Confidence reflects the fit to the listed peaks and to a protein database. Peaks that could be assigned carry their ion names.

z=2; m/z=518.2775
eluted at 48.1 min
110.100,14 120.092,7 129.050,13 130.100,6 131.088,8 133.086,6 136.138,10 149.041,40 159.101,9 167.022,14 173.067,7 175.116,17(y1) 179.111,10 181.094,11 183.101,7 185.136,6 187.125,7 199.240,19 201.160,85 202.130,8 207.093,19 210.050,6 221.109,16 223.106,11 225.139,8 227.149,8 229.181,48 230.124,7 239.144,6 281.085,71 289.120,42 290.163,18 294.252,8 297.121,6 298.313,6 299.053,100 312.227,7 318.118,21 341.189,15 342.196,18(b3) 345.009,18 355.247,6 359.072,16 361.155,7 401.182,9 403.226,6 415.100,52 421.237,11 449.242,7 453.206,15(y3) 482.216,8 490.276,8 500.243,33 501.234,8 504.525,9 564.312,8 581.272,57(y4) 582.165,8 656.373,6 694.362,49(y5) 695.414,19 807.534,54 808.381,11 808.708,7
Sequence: DILIQYDR [0.85] or anything else [0.15]
Mods: none
Calculated monoisotopic mass: 1034.5397 Da
Bond coverage: 4 of 7
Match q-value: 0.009
Neutral mass: 1034.540 Da

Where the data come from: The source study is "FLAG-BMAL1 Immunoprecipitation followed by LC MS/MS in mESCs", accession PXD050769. Sample species: Mus musculus. Nuclear extracts; anti-FLAG IP on Protein G magnetic beads; on-bead reduction, alkylation, trypsin digestion; C18 desalting. nanoLC (50 cm C18, 60 min gradient) on Orbitrap Fusion Lumos, positive DDA, HCD with ion-trap MS2. Experimental condition: strain: embryonic stem cells; material: nuclear extract; genotype: FLAG-BMAL1 expressing; treatment: anti-FLAG immunoprecipitation; extract: anti-FLAG pull-down, on-bead tryptic digest. Digested with trypsin. Method used for fragmentation: HCD.